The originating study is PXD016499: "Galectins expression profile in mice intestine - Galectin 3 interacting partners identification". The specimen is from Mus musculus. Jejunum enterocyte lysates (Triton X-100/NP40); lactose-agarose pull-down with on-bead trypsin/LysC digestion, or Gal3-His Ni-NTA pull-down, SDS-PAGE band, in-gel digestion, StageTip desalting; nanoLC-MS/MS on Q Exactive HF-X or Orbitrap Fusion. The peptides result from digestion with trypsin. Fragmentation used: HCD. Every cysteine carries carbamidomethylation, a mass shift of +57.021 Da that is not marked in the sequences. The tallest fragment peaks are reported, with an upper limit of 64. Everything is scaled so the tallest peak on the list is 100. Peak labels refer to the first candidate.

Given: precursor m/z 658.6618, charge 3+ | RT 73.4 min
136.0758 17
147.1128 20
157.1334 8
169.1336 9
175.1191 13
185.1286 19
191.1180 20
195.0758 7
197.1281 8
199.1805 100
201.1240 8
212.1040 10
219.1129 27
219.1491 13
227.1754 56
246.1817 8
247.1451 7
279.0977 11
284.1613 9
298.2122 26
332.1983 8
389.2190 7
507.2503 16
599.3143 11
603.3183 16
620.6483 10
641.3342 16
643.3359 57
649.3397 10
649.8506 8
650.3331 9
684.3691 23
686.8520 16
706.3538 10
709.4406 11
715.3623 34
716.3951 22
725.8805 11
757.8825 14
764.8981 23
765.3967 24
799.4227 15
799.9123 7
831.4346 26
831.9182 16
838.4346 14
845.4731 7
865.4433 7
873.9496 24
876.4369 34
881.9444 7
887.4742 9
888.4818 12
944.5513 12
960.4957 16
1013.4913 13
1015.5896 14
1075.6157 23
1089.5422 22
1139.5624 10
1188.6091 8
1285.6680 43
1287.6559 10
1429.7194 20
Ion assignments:
175.1191  y1
603.3183  y6
716.3951  y7
876.4369  y8
1013.4913  y9
507.2503  y9(2+)
599.3143  y11(2+)
684.3691  y13(2+)
757.8825  y14(2+)
881.9444  y16(2+)
620.6483  y17(3+)
212.1040  b2
725.8805  y14-CH4SO(2+)
195.0758  b2-NH3
Best candidate: NPTFM[Oxidation]GLALHCIANVGSR
How sure: 99%
Modifications: oxidation on M5
Calculated mass: 1972.9611 Da
Mass error: +1.2 ppm
Explained intensity: 18%
Cleavages seen: 10 of 17